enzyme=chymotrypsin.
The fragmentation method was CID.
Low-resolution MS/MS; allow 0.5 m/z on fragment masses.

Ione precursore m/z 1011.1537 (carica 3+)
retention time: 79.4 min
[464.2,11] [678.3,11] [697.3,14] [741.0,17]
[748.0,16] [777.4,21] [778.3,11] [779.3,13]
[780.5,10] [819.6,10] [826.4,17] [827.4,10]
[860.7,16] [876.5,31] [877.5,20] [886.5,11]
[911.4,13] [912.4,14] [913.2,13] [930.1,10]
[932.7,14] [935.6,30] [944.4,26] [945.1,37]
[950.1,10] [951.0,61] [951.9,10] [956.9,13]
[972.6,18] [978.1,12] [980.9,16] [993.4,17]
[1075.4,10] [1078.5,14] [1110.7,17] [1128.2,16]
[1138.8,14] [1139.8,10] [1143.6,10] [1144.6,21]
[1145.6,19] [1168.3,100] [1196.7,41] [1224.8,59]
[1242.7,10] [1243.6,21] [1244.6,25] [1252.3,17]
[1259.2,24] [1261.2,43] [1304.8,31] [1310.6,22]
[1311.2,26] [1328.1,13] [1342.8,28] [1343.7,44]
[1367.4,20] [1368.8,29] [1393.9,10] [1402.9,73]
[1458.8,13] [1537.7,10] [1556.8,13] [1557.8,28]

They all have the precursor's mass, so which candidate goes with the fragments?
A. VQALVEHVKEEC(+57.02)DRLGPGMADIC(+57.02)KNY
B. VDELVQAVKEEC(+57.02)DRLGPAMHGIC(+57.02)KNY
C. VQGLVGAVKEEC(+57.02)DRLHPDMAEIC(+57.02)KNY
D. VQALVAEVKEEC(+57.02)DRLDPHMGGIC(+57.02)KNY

A, i.e. VQALVEHVKEEC(+57.02)DRLGPGMADIC(+57.02)KNY. In terms of matched b and y ions, the counts are 21 for A, 7 for B, 10 for C and 13 for D.

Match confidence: 0.99
Peaks accounted for:
m/z 697.3: y5
m/z 741.0: b20+++
m/z 748.0: y13++
m/z 777.4: b7
m/z 778.3: b7 isotope
m/z 779.3: b21+++
m/z 876.5: b8
m/z 877.5: b8 isotope
m/z 932.7: b16++
m/z 935.6: y24+++
m/z 950.1: y16++
m/z 951.0: b25+++
m/z 980.9: b17++
m/z 1075.4: b19++
m/z 1078.5: y18++
m/z 1110.7: b20++
m/z 1128.2: y19++
m/z 1168.3: b21++ or y10
m/z 1196.7: y20++
m/z 1224.8: b22++
m/z 1244.6: b11-H2O
m/z 1261.2: y21++
m/z 1304.8: b23++
m/z 1310.6: y22++
m/z 1367.4: y23++
m/z 1368.8: b24++
m/z 1402.9: y24++
m/z 1537.7: b13